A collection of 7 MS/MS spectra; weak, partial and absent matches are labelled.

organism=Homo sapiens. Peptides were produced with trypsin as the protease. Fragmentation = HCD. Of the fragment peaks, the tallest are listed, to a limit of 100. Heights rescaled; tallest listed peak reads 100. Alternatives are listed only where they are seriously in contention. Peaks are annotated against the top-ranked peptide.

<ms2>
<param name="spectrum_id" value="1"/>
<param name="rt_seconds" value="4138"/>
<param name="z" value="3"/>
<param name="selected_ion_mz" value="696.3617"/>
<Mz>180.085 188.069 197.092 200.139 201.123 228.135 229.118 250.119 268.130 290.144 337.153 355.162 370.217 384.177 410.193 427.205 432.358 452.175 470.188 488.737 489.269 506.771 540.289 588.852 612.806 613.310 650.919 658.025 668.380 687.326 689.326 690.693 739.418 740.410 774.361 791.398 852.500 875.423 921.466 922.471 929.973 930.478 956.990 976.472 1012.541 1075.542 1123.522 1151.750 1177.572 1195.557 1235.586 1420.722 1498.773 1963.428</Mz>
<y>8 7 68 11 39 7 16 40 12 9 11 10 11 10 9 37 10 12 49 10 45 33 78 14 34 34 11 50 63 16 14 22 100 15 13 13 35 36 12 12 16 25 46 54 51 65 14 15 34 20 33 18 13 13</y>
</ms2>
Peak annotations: y6 = 739.418, y4 = 540.289, b9 = 1075.542, y5 = 668.380, b8 = 976.472, y8 = 1012.541, b16^2+ = 956.990, b4 = 489.269, a2 = 201.123, y3 = 427.205, b7 = 875.423, y7 = 852.500, y8^2+ = 506.771, b10 = 1235.586, y15^2+ iso1 = 930.478, p-NH3^3+ = 690.693, b2 = 229.118, y15^2+ = 929.973, y13-NH3^2+ = 791.398, y15-NH3^2+ = 921.466, internal AK = 200.139, y6^2+ = 370.217, b8^2+ = 488.737, y2 = 290.144
Match: DLLFRDDTVC(cam)LAKLHDR
Assignment confidence: very high, 99%
Mods: carbamidomethylation on C10 | Mass error: +0.1 ppm | Cleavages seen: 12 of 16 | Measured neutral mass: 2086.063 Da | Order taken from the database: D1-L2, L3-F4, R5-D7

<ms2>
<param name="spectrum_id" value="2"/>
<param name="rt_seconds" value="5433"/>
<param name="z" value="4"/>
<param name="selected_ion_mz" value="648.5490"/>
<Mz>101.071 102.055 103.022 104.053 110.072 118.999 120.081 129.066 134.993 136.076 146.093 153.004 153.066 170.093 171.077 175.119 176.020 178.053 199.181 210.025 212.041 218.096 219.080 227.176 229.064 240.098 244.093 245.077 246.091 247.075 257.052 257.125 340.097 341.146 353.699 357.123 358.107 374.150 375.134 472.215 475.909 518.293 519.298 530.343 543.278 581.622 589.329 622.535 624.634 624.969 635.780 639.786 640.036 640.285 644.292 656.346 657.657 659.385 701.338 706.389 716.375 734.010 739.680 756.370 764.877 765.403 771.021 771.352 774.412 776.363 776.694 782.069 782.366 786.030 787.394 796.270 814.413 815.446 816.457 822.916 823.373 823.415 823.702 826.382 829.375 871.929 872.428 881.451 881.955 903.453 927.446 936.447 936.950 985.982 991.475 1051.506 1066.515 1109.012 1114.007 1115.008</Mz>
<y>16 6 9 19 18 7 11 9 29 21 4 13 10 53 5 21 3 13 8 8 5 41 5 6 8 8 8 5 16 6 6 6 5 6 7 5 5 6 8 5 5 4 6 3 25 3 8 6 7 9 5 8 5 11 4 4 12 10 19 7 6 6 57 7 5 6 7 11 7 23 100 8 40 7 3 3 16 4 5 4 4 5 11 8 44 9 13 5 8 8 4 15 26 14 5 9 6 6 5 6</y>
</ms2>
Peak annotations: y17^3+ = 739.680, a2 = 218.096, y18^3+ = 782.366, y14^2+ iso1 = 936.950, y12^3+ = 543.278, y1 = 175.119, imm(Y) = 136.076, imm(M) = 104.053, y16^3+ = 701.338, y12^2+ = 814.413, b2 = 246.091, imm(Q) = 101.071, y14^2+ = 936.447, y15^2+ = 985.982, y13^2+ iso1 = 872.428, y15^3+ = 657.657, y5 = 659.385, y16^2+ = 1051.506, y13^2+ = 871.929, y14^3+ iso1 = 624.969, y7 = 903.453, internal MQD = 375.134, b2-NH3 = 229.064, y6 = 774.412, y14^3+ = 624.634, y8 = 1066.515, y17^2+ = 1109.012, b3 = 374.150, imm(E) = 102.055, b3-NH3 = 357.123, y14-H2O^2+ = 927.446, y4 = 530.343, y13^3+ = 581.622
Match: NMQDMVEDYRNKYEDEINKR via the M+1 peak
Assignment confidence: high, 90%
Mods: none | Cleavages seen: 13 of 19 | Measured neutral mass: 2590.167 Da (M+1 peak) | Order taken from the database: N1-M2, Y9-K12, I17-K19

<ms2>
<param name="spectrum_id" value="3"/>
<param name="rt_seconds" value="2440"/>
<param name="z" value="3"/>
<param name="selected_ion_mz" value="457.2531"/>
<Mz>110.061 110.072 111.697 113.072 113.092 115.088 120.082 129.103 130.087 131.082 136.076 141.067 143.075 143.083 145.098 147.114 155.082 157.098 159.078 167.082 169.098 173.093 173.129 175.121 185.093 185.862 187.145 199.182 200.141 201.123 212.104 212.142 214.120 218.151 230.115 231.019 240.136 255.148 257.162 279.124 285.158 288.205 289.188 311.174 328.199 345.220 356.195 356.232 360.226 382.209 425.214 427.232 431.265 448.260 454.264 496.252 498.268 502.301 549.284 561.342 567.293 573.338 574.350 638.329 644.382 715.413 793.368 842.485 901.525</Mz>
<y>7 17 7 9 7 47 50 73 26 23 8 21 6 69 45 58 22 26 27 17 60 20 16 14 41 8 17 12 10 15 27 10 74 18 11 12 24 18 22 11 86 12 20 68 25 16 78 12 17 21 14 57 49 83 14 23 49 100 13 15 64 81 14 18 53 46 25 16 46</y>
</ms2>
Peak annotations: y6 = 502.301, internal AAAA = 285.158, y7 = 573.338, internal AAA = 214.120, y1-H2O = 129.103, b4-NH3 = 567.293, y1 = 147.114, y8 = 644.382, y5 = 431.265, y9 = 715.413, y3^2+ = 145.098, y1-NH3 = 130.087, y3 = 289.188, y2 = 218.151, b5-NH3 = 638.329, y4 = 360.226, y2-NH3 = 201.123, y2-H2O = 200.141
Match: (ac)-KQERAAAAAAAAAK
Assignment confidence: high, 90%
Mods: acetylation on the N-terminus | Mass error: -7.2 ppm | Cleavages seen: 9 of 13 | Measured neutral mass: 1368.737 Da | Order taken from the database: K1-A5

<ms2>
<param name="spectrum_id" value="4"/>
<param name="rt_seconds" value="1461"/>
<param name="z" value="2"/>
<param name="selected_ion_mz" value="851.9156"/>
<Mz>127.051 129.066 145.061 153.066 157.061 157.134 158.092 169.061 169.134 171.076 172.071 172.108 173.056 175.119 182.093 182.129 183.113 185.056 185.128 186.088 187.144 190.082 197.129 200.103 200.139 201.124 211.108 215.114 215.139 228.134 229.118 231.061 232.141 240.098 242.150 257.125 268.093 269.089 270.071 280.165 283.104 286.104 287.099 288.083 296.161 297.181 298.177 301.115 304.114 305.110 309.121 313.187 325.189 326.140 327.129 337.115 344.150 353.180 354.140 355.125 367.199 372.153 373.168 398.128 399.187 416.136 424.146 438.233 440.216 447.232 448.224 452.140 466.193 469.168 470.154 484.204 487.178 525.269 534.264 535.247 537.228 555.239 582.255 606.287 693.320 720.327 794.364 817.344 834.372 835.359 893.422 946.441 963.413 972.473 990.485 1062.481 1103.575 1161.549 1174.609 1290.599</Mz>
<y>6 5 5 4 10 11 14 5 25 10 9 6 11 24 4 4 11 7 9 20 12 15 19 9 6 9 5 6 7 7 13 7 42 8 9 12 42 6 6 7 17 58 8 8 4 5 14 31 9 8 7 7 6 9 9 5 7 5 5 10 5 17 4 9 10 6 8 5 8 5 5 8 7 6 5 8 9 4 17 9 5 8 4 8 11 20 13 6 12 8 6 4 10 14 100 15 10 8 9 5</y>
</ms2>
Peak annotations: y10 = 990.485, internal SSE-H2O = 286.104, y2 = 232.141, internal N(deam)GQ = 301.115, y1 = 175.119, internal N(deam)GQA = 372.153, y1-NH3 = 158.092, y10-H2O = 972.473, internal PVT = 298.177, y8 = 794.364, b2 = 229.118, internal GQA = 257.125, y7 = 693.320, y11 = 1103.575, a2 = 201.124, y5 = 535.247, internal SSE = 304.114, y12 = 1174.609, y6 = 606.287, internal DN(deam)G = 288.083, internal PVT-H2O = 280.165, internal QAL = 313.187, y2-NH3 = 215.114, b2-H2O = 211.108, b6-H2O = 582.255
Match: LDN(deam)GQALPVTSASSEGR
Assignment confidence: high, 95%
Alternatives: LDNGQ(deam)ALPVTSASSEGR, very low, 5%
Too few site-determining ions to place the modification firmly.
Mods: deamidation on N3 | Mass error: -0.2 ppm | Cleavages seen: 10 of 16 | Measured neutral mass: 1701.817 Da | Order taken from the database: L1-D2, N3-Q5, P8-V9, S13-E15

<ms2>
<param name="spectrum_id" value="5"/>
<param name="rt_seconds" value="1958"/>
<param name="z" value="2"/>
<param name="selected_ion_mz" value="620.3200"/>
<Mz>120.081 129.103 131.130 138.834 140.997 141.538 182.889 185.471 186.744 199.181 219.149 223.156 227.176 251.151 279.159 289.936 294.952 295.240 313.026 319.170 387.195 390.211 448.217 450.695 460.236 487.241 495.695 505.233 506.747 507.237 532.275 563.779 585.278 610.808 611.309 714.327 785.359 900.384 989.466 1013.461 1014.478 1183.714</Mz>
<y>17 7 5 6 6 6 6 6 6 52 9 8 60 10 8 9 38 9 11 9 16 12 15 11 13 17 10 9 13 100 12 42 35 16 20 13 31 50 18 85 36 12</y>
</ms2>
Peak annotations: y9^2+ = 507.237, y9 = 1013.461, b2 = 227.176, a2 = 199.181, y8 = 900.384, y10^2+ = 563.779, y5 = 585.278, y7 = 785.359, p-H2O^2+ = 611.309, y4 = 448.217, y6 = 714.327, y8^2+ = 450.695, y3 = 319.170
Match: ILLDAQ(deam)HESGR
Assignment confidence: very high, 99%
Mods: deamidation on Q6 | Mass error: -0.1 ppm | Cleavages seen: 8 of 10 | Measured neutral mass: 1238.625 Da | Order taken from the database: S9-R11

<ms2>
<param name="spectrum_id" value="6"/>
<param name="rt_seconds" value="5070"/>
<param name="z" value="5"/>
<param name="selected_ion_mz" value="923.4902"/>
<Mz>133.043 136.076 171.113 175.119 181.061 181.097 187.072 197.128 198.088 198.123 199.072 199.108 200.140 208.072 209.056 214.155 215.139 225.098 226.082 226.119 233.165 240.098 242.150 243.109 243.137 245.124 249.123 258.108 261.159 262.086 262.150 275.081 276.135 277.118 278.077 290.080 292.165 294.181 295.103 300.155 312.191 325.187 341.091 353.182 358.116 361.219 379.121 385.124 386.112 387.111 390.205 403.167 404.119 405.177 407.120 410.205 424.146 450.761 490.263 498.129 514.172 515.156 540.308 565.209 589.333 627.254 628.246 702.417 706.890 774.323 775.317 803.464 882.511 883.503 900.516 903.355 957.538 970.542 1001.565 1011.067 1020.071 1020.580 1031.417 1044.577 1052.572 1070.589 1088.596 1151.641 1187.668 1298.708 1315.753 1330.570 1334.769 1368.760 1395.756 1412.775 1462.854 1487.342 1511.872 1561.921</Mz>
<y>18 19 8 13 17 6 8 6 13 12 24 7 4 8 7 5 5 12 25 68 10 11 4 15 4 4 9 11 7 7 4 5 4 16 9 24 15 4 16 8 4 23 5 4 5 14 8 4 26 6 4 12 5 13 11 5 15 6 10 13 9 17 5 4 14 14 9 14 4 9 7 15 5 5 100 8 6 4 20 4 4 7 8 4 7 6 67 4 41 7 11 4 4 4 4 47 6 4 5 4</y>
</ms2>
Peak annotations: y8 = 900.516, internal PQ = 226.119, y10 = 1088.596, y13 = 1412.775, y11 = 1187.668, b3-NH3 = 386.112, b2-NH3 = 226.082, internal C(cam)E = 290.080, internal VPQ = 325.187, y9 = 1001.565, imm(Y) = 136.076, imm(C(cam)) = 133.043, b4-NH3 = 515.156, internal FE = 277.118, b2 = 243.109, internal YK = 292.165, y7 = 803.464, y5 = 589.333, y3 = 361.219, y6 = 702.417, b5-H2O = 627.254, internal FEQ = 405.177, y1 = 175.119, internal PQ-CO = 198.123, internal C(cam)EL = 403.167, b2-H2O = 225.098, internal EQ = 258.108, internal EQ-H2O = 240.098, y4 = 490.263, internal LF-CO = 233.165, b5-NH3 = 628.246, b4-H2O = 514.172, b6-H2O = 774.323, internal FE-CO = 249.123, b8-H2O = 1031.417, internal LGE = 300.155, internal LG = 171.113, internal GE = 187.072, internal TP = 199.108, internal C(cam)E-CO = 262.086, internal LF = 261.159, y12-NH3 = 1298.708, y8^2+ = 450.761, y10-H2O = 1070.589, internal TP-H2O = 181.097, internal VP = 197.128, internal QL-CO = 214.155, internal NC(cam) = 275.081, internal TL = 215.139, y8-H2O = 882.511, internal PTL = 312.191, y2 = 262.150, b11-H2O = 1330.570, internal FQ = 276.135, internal QL = 242.150, internal PTL-H2O = 294.181, y26^2+ = 1487.342, y13-NH3 = 1395.756, y2-NH3 = 245.124, internal ELF = 390.205, y13^2+ = 706.890
Match: QNC(cam)ELFEQLGEYKFQNALLVRYTKKVPQVSTPTLVEVSR via the M+1 peak
Assignment confidence: high, 90%
Mods: carbamidomethylation on C3 | Cleavages seen: 14 of 38 | Measured neutral mass: 4612.415 Da (M+1 peak) | Order taken from the database: Q1-N2, C3-K13, F14-V26, P27-Q28

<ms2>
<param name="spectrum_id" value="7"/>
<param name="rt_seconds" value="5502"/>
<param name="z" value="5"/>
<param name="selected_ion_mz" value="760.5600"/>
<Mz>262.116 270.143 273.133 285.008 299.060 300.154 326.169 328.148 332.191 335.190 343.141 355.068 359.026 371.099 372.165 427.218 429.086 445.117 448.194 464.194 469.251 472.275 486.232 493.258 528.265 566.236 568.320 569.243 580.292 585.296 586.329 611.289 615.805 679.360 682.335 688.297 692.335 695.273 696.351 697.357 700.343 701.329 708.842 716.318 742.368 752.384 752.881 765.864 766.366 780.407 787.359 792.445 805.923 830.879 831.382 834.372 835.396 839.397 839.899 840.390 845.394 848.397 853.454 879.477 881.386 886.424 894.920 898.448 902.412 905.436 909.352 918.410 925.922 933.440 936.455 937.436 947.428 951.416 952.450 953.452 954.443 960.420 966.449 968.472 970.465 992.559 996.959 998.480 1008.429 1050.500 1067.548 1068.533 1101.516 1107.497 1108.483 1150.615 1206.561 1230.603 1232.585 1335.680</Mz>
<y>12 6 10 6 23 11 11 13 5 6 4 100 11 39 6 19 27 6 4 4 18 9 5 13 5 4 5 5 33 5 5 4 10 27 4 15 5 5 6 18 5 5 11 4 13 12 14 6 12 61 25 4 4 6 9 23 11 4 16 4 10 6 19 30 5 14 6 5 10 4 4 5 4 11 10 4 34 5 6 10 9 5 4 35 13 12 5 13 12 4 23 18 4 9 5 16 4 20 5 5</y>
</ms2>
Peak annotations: y9 = 968.472, b17^2+ = 947.428, y6-H2O = 679.360, b7 = 787.359, y10 = 1067.548, b15^2+ = 834.372, y11 = 1230.603, b4 = 427.218, y8 = 853.454, y6 = 697.357, y4 = 469.251, y14^2+ iso1 = 839.899, b6 = 688.297, b8 = 886.424, b3 = 328.148, y13^2+ iso1 = 766.366, a3 = 300.154, internal PEV = 326.169, y12^2+ = 708.842, y11^2+ = 615.805, y14-NH3^2+ iso1 = 831.382, y13^2+ = 765.864, y14-NH3^2+ = 830.879, y15-NH3^2+ = 894.920, y5 = 568.320, y3 = 332.191, b18^2+ = 996.959, y12-NH3^2+ = 700.343, b5 = 528.265, internal FNW = 448.194, y10-NH3 = 1050.500, y14^2+ = 839.397
Match: TPEVTC(cam)VVVDVSHEDPEVQFNWYVDGVEVHNAK via the M+1 peak
Assignment confidence: low, 55%
Alternatives: TPEVTC(cam)VVVDVSHEDPEVQ(deam)FNWYVDGVEVHNAK, very low, 25%; TPEVTC(cam)VVVDVSHEDPEVQFN(deam)WYVDGVEVHNAK, very low, 10%
Measured neutral mass: 3797.764 Da (M+1 peak)